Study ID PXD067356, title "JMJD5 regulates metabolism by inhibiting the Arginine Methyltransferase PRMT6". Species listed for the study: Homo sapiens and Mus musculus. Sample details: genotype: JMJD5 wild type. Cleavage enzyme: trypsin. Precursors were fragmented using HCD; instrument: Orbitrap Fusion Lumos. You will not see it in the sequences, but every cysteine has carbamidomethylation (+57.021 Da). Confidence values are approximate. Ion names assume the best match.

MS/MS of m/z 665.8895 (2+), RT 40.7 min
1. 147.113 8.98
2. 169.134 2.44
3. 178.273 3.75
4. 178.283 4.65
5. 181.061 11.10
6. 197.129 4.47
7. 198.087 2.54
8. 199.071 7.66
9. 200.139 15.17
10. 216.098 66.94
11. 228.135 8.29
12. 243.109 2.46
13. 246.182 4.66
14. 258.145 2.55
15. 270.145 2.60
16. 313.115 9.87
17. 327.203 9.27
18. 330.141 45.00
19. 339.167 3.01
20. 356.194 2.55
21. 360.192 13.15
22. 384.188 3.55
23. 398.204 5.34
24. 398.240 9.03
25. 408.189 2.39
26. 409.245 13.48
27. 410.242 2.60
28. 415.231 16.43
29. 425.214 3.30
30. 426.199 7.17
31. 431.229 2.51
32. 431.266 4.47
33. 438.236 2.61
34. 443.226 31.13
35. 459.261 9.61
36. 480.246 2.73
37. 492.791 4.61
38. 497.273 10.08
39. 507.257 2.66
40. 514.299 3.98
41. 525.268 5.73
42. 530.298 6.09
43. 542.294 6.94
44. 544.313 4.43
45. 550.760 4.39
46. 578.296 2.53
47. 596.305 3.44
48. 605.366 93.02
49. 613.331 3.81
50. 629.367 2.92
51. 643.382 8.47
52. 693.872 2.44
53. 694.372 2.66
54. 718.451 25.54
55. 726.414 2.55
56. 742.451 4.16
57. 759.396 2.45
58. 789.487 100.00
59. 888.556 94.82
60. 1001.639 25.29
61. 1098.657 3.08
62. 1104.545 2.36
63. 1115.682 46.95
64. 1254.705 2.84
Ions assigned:
- 147.113: y1
- 246.182: y2
- 409.245: y3
- 605.366: y5
- 718.451: y6
- 789.487: y7
- 888.556: y8
- 1001.639: y9
- 1115.682: y10
- 216.098: b2
- 330.141: b3
- 443.226: b4
- 542.294: b5
- 613.331: b6
- 726.414: b7
- 1098.657: y10-NH3
- 198.087: b2-H2O
- 199.071: b2-NH3
- 313.115: b3-NH3
- 425.214: b4-H2O
- 426.199: b4-NH3
- 525.268: b5-NH3
- 596.305: b6-NH3
- 415.231: a4
- 514.299: a5
- 169.134: internal PV-CO
- 197.129: internal PV
- 200.139: internal NL-CO
- 228.135: internal NL
- 243.109: internal QN
- 327.203: internal NLV
- 356.194: internal QNL
- 360.192: internal PVY
- 398.240: internal NLVA
- 459.261: internal PVYV
Suggested sequence: SQNLVAIPVYVK, 99%
Modifications: none
Formula: C62H103N15O17
Monoisotopic mass: 1329.7656 Da
Backbone bonds with an ion: 9 of 11
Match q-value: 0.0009
Precursor neutral mass: 1329.764 Da
Order not shown by the fragments: S1-Q2, P8-V9